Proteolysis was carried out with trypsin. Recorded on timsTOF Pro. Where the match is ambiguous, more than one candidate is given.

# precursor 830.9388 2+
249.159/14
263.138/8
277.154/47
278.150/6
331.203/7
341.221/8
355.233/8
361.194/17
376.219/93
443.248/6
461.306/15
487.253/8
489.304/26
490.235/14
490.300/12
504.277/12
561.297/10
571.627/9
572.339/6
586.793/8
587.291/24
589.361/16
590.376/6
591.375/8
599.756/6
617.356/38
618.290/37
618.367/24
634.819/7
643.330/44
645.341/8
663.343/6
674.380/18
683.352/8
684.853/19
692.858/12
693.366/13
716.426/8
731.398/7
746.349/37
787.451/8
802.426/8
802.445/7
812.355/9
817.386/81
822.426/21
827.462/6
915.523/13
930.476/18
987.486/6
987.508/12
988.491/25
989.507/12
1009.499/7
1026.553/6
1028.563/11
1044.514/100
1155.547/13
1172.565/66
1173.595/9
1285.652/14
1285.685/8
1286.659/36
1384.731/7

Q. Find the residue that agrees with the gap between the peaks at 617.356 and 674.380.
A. The distance between the peaks is 57.024, which fits the residue mass of glycine (G), 57.021.

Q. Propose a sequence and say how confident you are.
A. LYVLQGGLAQQEWR (firm, 99%)

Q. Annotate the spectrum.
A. y2+ (361.194); y3+ (490.235); y4+ (618.290); y5+ (746.349); y6+ (817.386); y7+ (930.476); y8+ (987.508); y9+ (1044.514); y10+ (1172.565); y10++ (586.793); y11+ (1285.652); y11++ (643.330); y12+ (1384.731); y12++ (692.858); b2+ (277.154); b3+ (376.219); b4+ (489.304); b5+ (617.356); b6+ (674.380); b7+ (731.398); b9+ (915.523); y10-NH3+ (1155.547); y11-NH3++ (634.819); b8-NH3+ (827.462); b10-NH3+ (1026.553); a2+ (249.159); a4+ (461.306); a5+ (589.361); prec-NH3++ (822.426); int(YV) (263.138); int(YVLQ) (504.277); y12++ isotope (693.366)

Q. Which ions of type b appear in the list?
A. b2, b3, b4, b5, b6, b7 and b9.